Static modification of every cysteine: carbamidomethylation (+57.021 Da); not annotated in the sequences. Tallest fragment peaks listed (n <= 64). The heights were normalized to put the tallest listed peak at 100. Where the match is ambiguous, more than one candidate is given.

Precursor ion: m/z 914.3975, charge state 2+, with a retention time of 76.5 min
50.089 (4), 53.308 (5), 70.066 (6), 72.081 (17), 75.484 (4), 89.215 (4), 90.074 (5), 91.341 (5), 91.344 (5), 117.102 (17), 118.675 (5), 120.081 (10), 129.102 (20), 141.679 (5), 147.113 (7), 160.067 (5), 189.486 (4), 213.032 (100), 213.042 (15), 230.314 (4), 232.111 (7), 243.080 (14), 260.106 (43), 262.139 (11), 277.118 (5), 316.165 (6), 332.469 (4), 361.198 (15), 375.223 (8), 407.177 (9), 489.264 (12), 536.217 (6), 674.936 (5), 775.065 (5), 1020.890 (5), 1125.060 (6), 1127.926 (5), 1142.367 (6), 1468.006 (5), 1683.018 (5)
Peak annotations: 147.113 y(1) +K; 262.139 y(2) +D; 375.223 y(3) +L; 489.264 y(4) +N; 260.106 b(2) +VC; 407.177 b(3) +F; 536.217 b(4) +E; 129.102 y(1)-18; 232.111 a(2); 72.081 imm. V; 120.081 imm. F
Peptide: VCFEGMEENGSVNLDK 90%
PTMs: only the fixed ones
Elemental formula: C75H118N20O29S2
Error: -0.6 ppm
Intensity explained: 35%
Backbone bonds with an ion: 7 of 15
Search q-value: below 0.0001
Species: Cryptococcus neoformans
Precursor neutral mass: 1826.780 Da

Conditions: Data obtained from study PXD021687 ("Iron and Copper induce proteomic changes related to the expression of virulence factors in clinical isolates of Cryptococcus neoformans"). The sample comes from Cryptococcus neoformans VNI. Cells were broken by bead beating in lysis buffer and the cytoplasmic extract was cleaned on a concentrator gel. Proteins were reduced, alkylated and digested in-gel with trypsin. Label-free nanoLC-MS/MS was run on an EASY-nLC1000 with a Q Exactive HF. Digestion: trypsin. Run on Q Exactive HF.